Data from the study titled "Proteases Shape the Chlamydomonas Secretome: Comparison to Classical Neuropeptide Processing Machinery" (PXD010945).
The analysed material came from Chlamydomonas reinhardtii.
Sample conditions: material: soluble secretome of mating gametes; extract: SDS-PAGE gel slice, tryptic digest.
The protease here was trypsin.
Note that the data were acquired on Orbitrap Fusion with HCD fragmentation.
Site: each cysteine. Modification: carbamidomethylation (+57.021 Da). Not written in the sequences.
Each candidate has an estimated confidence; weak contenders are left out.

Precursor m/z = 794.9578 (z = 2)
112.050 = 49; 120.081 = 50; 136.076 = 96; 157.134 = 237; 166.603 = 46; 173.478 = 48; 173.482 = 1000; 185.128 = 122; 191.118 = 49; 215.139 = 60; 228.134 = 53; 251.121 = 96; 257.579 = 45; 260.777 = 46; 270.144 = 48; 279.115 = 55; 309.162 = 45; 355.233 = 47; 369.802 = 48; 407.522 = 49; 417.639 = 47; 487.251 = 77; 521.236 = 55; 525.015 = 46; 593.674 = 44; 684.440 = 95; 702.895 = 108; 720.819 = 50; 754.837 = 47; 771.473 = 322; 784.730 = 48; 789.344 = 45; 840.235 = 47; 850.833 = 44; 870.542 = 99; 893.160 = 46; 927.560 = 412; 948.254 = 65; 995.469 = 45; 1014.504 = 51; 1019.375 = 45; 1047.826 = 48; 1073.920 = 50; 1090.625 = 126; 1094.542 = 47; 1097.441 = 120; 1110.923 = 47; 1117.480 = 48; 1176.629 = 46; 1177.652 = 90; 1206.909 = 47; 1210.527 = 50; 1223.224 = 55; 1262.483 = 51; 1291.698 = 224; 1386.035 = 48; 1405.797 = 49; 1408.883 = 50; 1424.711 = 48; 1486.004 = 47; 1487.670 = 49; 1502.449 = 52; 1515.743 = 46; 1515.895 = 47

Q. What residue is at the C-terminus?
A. R, that is, arginine.

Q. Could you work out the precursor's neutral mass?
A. 1587.901 Da; that is (m/z − 1.00728) times 2.

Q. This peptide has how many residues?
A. It contains 16 residues.

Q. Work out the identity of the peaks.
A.
imm Y	136.076
a2	157.134
b2	185.128
int. IGG	228.134
b4	355.233
y6	684.440
y14^2+	702.895
y7	771.473
y8	870.542
y9	927.560
y10	1090.625
y11	1177.652
y13	1291.698

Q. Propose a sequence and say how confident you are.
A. AIIGGSYGVSPTLVVR (confidence 0.99)